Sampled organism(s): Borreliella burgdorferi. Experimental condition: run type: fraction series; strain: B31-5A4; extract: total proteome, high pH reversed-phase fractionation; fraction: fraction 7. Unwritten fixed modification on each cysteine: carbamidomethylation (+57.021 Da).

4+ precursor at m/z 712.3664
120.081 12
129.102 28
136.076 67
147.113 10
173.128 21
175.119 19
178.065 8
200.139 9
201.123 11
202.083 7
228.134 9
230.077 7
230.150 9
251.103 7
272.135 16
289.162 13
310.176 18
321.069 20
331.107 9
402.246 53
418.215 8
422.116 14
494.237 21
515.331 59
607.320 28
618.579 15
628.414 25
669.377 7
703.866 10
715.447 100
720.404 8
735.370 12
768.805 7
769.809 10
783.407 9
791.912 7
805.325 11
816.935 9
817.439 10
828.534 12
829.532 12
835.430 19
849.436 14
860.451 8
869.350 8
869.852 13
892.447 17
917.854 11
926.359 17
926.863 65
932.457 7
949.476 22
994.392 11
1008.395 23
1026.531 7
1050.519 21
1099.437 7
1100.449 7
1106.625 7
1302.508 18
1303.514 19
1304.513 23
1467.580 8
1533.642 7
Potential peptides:
1) IEHNIIDNLSNLDTNLDKNLM(+15.99)VYK at M+1	90%
PTMs: oxidation on M21; Formula: C123H201N33O42S; Backbone bonds with an ion: 12 of 23; Precursor neutral mass: 2845.436 Da (M+1 peak)
Ions assigned:
147.113 y1
310.176 y2
783.407 y6
1026.531 y8
735.370 y12++
791.912 y13++
892.447 y15++
494.237 b4
607.320 b5
720.404 b6
835.430 b7
418.215 b7++
949.476 b8
129.102 y1-H2O
860.451 y15-CH4SO++
932.457 b8-NH3
136.076 Y immonium